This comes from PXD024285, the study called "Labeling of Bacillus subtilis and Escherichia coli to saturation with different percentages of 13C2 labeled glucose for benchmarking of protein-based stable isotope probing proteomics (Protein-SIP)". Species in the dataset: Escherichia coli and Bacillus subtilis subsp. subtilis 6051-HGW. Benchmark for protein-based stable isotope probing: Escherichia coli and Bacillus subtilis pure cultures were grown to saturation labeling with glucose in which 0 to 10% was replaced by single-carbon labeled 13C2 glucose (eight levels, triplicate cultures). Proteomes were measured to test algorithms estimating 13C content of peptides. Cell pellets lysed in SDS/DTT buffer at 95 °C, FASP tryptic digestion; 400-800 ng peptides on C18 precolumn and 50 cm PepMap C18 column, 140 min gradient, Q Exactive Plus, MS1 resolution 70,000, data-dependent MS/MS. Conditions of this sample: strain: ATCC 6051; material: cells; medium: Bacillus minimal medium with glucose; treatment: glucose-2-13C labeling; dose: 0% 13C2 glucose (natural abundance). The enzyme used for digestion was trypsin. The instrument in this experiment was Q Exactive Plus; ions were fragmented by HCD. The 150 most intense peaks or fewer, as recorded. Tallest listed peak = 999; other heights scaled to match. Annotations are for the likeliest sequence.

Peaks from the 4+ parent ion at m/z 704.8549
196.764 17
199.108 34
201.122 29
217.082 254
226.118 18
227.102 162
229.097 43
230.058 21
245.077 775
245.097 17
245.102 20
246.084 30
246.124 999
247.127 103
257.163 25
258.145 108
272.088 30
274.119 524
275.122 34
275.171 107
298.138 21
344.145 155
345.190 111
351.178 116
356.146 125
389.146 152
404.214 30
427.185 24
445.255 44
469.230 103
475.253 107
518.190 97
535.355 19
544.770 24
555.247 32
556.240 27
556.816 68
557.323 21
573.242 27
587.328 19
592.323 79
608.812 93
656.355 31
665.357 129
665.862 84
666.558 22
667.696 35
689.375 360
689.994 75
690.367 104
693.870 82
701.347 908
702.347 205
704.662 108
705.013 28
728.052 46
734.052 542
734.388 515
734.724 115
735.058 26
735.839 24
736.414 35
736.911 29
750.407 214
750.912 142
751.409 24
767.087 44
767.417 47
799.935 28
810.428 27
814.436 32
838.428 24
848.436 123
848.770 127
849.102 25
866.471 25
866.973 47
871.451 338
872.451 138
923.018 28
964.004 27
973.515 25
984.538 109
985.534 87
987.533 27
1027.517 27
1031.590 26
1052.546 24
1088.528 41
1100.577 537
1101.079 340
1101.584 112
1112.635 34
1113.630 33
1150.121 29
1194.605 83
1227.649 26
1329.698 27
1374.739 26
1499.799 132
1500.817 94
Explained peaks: a2 246.12, y6 701.35, int. DE 245.08, y19+++ 734.05, y19++ 1100.58, b2 274.12, y19+++ isotope 734.39, y19++ isotope 1101.08, y8 871.45, int. DE-CO 217.08, y6 isotope 702.35, int. PE 227.10, int. DEV 344.15, b3 389.15, y8 isotope 872.45, y22+++ isotope 848.77, int. PEE 356.15, y22+++ 848.44, y6++ 351.18, y19+++ 2nd isotope 734.72, y19++ 2nd isotope 1101.58, y9 984.54, y2-NH3 258.15, y2 275.17, y4 475.25, a2 isotope 247.13, int. PEEI 469.23, b4 518.19, y9 isotope 985.53, y10++ 556.82, y15++ isotope 866.97, y20+++ isotope 767.42, y20+++ 767.09, b2 isotope 275.12, y10 1112.64, int. PE-CO 199.11, y10 isotope 1113.63, y7 814.44, y3 404.21, y20++ 1150.12, y16++ 923.02, y17++ 987.53, y12 1374.74, y19+++ 3rd isotope 735.06, y11 1227.65, y22+++ 2nd isotope 849.10, y15++ 866.47, y2-H2O 257.16, int. PEAE 427.19, int. PEA 298.14
Possible sequences:
* SWDEVPEEIKQTFDKLGIPEAEQK - confident
Chemical formula: C126H194N30O43
Theoretical neutral mass: 2815.3916 Da
Cleavages seen: 17 of 23
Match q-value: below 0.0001
Protein match: Iron-sulfur cluster assembly protein SufB (sufB, O32162)
Residues: 91-114
Measured neutral mass: 2815.390 Da